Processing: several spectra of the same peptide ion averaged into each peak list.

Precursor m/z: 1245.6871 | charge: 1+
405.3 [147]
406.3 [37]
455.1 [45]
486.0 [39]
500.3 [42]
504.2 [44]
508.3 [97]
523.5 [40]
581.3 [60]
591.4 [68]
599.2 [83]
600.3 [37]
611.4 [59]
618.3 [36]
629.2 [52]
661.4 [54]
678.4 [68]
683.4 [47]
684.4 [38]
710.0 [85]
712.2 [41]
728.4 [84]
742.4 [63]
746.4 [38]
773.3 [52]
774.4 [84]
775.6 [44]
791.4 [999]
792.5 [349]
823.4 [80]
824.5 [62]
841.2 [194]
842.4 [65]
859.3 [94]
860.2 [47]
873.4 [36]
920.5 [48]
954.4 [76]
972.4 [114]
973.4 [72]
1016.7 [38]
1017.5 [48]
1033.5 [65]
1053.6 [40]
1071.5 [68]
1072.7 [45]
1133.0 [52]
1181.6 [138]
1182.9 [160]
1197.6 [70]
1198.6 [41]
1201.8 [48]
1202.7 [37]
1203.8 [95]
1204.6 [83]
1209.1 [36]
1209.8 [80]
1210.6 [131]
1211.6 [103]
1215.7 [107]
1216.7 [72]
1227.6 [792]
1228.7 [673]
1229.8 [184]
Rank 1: LVLELSGEMVR (prob. 0.99)
PTMs: none | Chemical formula: C54H96N14O17S | Intensity explained: 41% | Bonds covered: 3 of 10 | Source protein: NADH dehydrogenase [ubiquinone] iron-sulfur protein 2, mitochondrial (Ndufs2, Q641Y2) | Position in protein: 97-107 | Organism: Rattus norvegicus | Residues whose order the peaks leave open: L1-E4, L5-E8, V10-R11
Annotation:
405.3 [147] <y3>
406.3 [37] <y3 isotope>
455.1 [45] <unassigned>
486.0 [39] <unassigned>
500.3 [42] <unassigned>
504.2 [44] <unassigned>
508.3 [97] <unassigned>
523.5 [40] <unassigned>
581.3 [60] <unassigned>
591.4 [68] <unassigned>
599.2 [83] <unassigned>
600.3 [37] <unassigned>
611.4 [59] <unassigned>
618.3 [36] <unassigned>
629.2 [52] <unassigned>
661.4 [54] <unassigned>
678.4 [68] <unassigned>
683.4 [47] <unassigned>
684.4 [38] <unassigned>
710.0 [85] <unassigned>
712.2 [41] <unassigned>
728.4 [84] <unassigned>
742.4 [63] <unassigned>
746.4 [38] <unassigned>
773.3 [52] <unassigned>
774.4 [84] <y7-NH3>
775.6 [44] <y7-NH3 isotope>
791.4 [999] <y7>
792.5 [349] <y7 isotope>
823.4 [80] <b8-H2O>
824.5 [62] <unassigned>
841.2 [194] <b8>
842.4 [65] <unassigned>
859.3 [94] <unassigned>
860.2 [47] <unassigned>
873.4 [36] <unassigned>
920.5 [48] <unassigned>
954.4 [76] <unassigned>
972.4 [114] <b9>
973.4 [72] <b9 isotope>
1016.7 [38] <unassigned>
1017.5 [48] <unassigned>
1033.5 [65] <unassigned>
1053.6 [40] <unassigned>
1071.5 [68] <unassigned>
1072.7 [45] <unassigned>
1133.0 [52] <unassigned>
1181.6 [138] <unassigned>
1182.9 [160] <unassigned>
1197.6 [70] <unassigned>
1198.6 [41] <unassigned>
1201.8 [48] <unassigned>
1202.7 [37] <unassigned>
1203.8 [95] <unassigned>
1204.6 [83] <unassigned>
1209.1 [36] <unassigned>
1209.8 [80] <unassigned>
1210.6 [131] <unassigned>
1211.6 [103] <unassigned>
1215.7 [107] <unassigned>
1216.7 [72] <unassigned>
1227.6 [792] <parent-H2O>
1228.7 [673] <unassigned>
1229.8 [184] <unassigned>

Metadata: The material is from Rattus norvegicus. MS/MS fragmentation: CID. Expect fragment mass errors of up to 0.5 m/z.